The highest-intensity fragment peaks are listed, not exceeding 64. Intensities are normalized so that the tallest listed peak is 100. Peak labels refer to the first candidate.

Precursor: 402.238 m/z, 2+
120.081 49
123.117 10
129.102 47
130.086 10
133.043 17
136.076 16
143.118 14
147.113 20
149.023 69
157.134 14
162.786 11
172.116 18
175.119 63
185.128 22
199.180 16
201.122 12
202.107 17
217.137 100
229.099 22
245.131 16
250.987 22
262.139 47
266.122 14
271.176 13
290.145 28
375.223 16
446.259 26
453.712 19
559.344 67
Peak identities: 129.10 y1-H2O, 130.09 y1-NH3, 147.11 y1, 217.14 a2, 245.13 b2, 262.14 y2, 375.22 y3, 446.26 y4, 559.34 y5
First choice: MLIALDK
Confidence: confident
Mods: none
Bond coverage: 5 of 6
Precursor neutral mass: 802.461 Da
Order taken from the database: M1-L2

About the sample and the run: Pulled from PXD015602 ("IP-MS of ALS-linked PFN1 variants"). The material is from Homo sapiens. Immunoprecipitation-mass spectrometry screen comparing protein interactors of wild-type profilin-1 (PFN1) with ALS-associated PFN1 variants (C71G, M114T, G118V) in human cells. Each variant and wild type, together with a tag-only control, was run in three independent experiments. Sample details: extract: immunoprecipitation of PFN1. For digestion, trypsin was used. These are HCD spectra acquired on Q Exactive.